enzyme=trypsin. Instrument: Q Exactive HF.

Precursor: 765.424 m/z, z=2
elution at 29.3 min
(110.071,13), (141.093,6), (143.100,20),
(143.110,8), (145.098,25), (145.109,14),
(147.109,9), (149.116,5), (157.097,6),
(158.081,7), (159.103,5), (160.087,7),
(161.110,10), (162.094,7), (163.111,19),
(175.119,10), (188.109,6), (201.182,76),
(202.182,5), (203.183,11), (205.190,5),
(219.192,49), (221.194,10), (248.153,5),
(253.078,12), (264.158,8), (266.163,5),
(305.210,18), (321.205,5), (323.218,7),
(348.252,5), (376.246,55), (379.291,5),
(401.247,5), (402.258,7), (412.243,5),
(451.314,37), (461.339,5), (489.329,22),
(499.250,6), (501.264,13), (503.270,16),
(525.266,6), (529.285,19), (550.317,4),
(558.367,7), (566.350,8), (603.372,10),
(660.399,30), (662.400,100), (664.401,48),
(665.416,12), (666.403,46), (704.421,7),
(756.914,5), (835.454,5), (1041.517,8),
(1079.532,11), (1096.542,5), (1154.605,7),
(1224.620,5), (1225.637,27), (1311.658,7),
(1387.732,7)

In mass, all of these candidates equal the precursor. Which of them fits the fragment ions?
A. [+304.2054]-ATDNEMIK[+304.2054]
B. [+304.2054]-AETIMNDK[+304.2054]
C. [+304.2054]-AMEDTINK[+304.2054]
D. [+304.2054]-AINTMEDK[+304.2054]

(D)

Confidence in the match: secure, 99%
Peak labels: cleaved tag (305.210), a1+ (348.252), b1+ (376.246), y1+ (451.314), a2+ (461.339), b2+ (489.329), y2+ (566.350), b3+ (603.372), b4+ (704.421), precursor-NH3++ (756.914), b5+ (835.454), y6+ (1041.517), b7+ (1079.532), y7+ (1154.605)